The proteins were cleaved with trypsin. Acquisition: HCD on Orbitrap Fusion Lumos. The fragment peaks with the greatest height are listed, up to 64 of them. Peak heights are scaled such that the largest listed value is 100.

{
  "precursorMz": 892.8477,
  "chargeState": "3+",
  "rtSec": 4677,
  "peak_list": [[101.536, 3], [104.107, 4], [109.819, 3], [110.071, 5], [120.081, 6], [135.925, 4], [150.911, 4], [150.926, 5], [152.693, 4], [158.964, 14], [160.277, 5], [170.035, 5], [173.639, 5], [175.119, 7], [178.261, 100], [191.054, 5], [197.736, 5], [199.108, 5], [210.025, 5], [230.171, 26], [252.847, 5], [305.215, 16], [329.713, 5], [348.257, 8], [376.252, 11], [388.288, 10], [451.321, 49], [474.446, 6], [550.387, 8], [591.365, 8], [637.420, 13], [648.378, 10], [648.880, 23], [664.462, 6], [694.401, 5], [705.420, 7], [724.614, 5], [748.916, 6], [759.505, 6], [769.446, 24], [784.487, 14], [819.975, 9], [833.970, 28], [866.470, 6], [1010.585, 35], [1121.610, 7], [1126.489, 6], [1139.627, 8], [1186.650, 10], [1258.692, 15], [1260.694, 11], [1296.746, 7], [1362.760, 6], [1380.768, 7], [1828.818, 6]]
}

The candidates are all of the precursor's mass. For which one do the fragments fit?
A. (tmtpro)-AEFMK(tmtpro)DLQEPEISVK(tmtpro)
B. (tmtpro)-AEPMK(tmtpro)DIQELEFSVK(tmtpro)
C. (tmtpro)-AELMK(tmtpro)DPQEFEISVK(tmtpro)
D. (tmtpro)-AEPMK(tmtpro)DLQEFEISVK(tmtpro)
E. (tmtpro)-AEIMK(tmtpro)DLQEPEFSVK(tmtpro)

E, which is (tmtpro)-AEIMK(tmtpro)DLQEPEFSVK(tmtpro). Matched b and y ions per candidate: 4 for A, 5 for B, 8 for C, 4 for D and 14 for E.

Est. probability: 99%
Peak identities: 120.081 imm F, 305.215 tag ion, 348.257 a1, 376.252 b1, 451.321 y1, 550.387 y2, 591.365 b5²⁺, 637.420 y3, 648.880 b6²⁺, 705.420 b7²⁺, 769.446 b8²⁺, 784.487 y4, 833.970 b9²⁺, 1010.585 y6, 1121.610 y7-H2O, 1139.627 y7, 1296.746 b6, 1362.760 y9-H2O, 1380.768 y9